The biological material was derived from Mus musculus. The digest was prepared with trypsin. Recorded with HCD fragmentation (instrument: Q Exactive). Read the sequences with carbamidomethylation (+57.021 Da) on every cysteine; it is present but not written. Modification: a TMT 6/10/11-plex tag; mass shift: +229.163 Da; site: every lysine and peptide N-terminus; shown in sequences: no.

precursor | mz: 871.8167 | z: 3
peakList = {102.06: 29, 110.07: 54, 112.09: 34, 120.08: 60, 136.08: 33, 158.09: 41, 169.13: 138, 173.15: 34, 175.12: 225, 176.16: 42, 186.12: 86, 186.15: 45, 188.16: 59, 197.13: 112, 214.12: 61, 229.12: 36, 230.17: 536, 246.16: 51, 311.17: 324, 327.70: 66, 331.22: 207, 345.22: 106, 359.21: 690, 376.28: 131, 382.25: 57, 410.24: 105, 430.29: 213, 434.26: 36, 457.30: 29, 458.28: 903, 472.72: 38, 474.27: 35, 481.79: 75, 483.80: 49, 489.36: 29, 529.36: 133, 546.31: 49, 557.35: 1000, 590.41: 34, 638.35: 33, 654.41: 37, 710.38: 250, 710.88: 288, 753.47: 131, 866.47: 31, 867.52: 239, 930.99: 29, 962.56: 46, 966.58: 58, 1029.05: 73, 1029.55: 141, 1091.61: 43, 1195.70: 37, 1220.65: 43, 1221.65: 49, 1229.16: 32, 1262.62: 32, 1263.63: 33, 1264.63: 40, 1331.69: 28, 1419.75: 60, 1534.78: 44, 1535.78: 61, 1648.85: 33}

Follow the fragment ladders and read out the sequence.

From precursor m/z 871.8167 and charge 3+, the neutral mass comes to 2612.428 Da.

y-ion series, C-terminus onward, starting at 19.018 (water plus a proton):
y1 175.12: +156.10 = R
y2 246.16: +71.04 = A
y3 345.22: +99.06 = V
y4 474.27: +129.05 = E
y6 962.56: +488.29 = perhaps K(+229.16) + M (order unknown)
y7 1091.61: +129.05 = E
y8 1220.65: +129.04 = E
y10 1419.75: +199.10 = perhaps A + Q (order unknown)
y11 1534.78: +115.03 = D
The whole peptide (MH+) lies 1078.66 above the last y ion, matching a gap, left open

Here is the b series, read from the N-terminus and starting from a proton (1.007):
b1 359.21: +358.20 = E with the terminal +229.16
b2 458.28: +99.07 = V
b3 557.35: +99.07 = V
b4 654.41: +97.06 = P
b5 753.47: +99.06 = V
b6 867.52: +114.05 = N
b7 966.58: +99.06 = V

From b 966.58, y 1534.78 and the neutral mass: 113.08 = L/I

Result: EVVPVNVLD[199.10 Da]EE[488.29 Da]EVAR, incomplete where a mass is shown. L = Leu or Ile.

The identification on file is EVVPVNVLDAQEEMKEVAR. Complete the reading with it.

199.10 Da is AQ, whose residues add up to 199.096.
488.29 Da is MK(tmt), whose residues add up to 488.298.
Calculated mass 2612.425 Da; observed 2612.428 Da.

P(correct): 0.99
Labelled peaks: 175.12: y(1); 246.16: y(2); 345.22: y(3); 474.27: y(4); 962.56: y(6); 481.79: y(6)++; 1091.61: y(7); 546.31: y(7)++; 1220.65: y(8); 1419.75: y(10); 710.38: y(10)++; 1534.78: y(11); 930.99: y(14)++; 1029.05: y(16)++; 359.21: b(1); 458.28: b(2); 557.35: b(3); 654.41: b(4); 753.47: b(5); 867.52: b(6); 966.58: b(7); 158.09: y(1)-NH3; 1331.69: y(9)-NH3; 331.22: a(1); 430.29: a(2); 529.36: a(3); 169.13: internal VP-CO; 186.12: internal VN-CO; 197.13: internal VP; 214.12: internal VN; 229.12: internal LD; 311.17: internal PVN; 410.24: internal VPVN; 638.35: internal PVNVLD; 102.06: imm(E); 112.09: imm(R-NH3); 230.17: intact tag; 710.88: y(10)++ isotope; 1029.55: y(16)++ isotope; 1221.65: y(8) isotope; 1535.78: y(11) isotope